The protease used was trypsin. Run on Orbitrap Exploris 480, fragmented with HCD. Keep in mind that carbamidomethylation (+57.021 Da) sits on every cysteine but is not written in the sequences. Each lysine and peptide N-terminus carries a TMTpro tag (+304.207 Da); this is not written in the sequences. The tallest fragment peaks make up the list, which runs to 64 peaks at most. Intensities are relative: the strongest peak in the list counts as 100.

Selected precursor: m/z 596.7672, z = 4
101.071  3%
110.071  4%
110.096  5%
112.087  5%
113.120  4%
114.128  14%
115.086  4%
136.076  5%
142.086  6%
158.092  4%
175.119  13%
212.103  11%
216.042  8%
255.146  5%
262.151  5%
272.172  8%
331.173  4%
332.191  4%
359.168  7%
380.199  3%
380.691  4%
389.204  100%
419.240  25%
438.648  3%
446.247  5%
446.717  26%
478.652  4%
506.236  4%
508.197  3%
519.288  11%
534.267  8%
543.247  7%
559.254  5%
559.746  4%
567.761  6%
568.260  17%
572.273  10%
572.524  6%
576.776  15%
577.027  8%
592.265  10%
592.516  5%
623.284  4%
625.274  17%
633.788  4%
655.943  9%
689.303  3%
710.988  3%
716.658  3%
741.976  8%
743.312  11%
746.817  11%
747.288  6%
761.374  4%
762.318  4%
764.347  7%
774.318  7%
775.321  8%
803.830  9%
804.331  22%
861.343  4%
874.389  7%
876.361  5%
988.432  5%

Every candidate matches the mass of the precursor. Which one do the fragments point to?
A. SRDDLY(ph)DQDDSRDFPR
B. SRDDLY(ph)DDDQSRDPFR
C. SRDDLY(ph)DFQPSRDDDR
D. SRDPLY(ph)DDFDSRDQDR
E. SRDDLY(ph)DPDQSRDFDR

The answer is A.

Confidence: 99%
Assigned peaks: 175.119 [y1 +R] | 272.172 [y2 +P] | 419.240 [y3 +F] | 534.267 [y4 +D] | 389.204 [y6 2+ +SR] | 446.717 [y7 2+ +D] | 568.260 [y9 2+ +QD] | 747.288 [y11 2+ +Y(ph)D] | 803.830 [y12 2+ +L] | 861.343 [y13 2+ +D] | 332.191 [b3 2+ +SRD] | 446.247 [b5 2+ +DL] | 567.761 [b6 2+ +Y(ph)] | 625.274 [b7 2+ +D] | 689.303 [b8 2+ +Q] | 746.817 [b9 2+ +D] | 804.331 [b10 2+ +D] | 655.943 [b13 3+ +SRD] | 158.092 [y1-NH3] | 255.146 [y2-NH3] | 380.199 [y6-H2O 2+] | 380.691 [y6-NH3 2+] | 559.746 [y9-NH3 2+] | 761.374 [b4-NH3] | 572.273 [precursor-H3PO4 4+] | 592.265 [precursor-H2O 4+] | 592.516 [precursor-NH3 4+] | 359.168 [internal DSR] | 506.236 [internal SRDF] | 101.071 [Imm-Q] | 112.087 [Imm-R-NH3] | 136.076 [Imm-Y] | 216.042 [Imm-Y(ph)] | 572.524 [precursor-H3PO4 4+ M+1]